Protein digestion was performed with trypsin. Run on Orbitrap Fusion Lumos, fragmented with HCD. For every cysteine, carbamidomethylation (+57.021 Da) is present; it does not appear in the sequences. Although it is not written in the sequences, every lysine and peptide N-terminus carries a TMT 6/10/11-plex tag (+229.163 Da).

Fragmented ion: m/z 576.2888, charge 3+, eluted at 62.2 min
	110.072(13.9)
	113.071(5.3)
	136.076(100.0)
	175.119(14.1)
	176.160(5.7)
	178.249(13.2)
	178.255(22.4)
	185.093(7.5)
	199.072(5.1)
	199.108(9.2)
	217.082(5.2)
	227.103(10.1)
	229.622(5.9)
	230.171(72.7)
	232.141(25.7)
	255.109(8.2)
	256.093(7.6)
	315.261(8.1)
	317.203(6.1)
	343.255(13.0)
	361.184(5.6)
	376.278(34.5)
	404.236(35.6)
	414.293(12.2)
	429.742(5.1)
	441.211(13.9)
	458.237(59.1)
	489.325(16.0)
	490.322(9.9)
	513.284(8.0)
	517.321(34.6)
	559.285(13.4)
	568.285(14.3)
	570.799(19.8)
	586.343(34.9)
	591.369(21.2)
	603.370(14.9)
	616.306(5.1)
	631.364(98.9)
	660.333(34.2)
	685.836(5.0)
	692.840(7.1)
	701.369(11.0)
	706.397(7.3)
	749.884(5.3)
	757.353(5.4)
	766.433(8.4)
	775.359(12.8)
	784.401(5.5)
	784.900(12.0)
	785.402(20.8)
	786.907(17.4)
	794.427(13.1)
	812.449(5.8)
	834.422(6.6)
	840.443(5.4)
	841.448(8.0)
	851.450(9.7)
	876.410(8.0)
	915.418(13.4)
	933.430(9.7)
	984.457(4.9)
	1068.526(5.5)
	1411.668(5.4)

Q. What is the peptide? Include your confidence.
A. SSLNYGTDTTPEGR 99%

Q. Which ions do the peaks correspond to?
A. 175.119: y1+, 232.141: y2+, 361.184: y3+, 458.237: y4+, 229.622: y4++, 559.285: y5+, 660.333: y6+, 775.359: y7+, 876.410: y8+, 933.430: y9+, 317.203: b1+, 404.236: b2+, 517.321: b3+, 631.364: b4+, 794.427: b5+, 851.450: b6+, 441.211: y4-NH3+, 757.353: y7-H2O+, 915.418: y9-H2O+, 834.422: b6-NH3+, 489.325: a3+, 603.370: a4+, 766.433: a5+, 199.072: internal-TD-H2O, 199.108: internal-TP, 217.082: internal-TD, 227.103: internal-PE, 136.076: imm(Y), 230.171: whole tag

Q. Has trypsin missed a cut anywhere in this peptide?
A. No, none.

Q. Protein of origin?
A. Anaerobic ribonucleoside-triphosphate reductase (Dhaf_0351, B8G1P5), residues 359 to 372.

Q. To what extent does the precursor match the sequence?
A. Expected m/z 576.2864; deviation +4.2 ppm.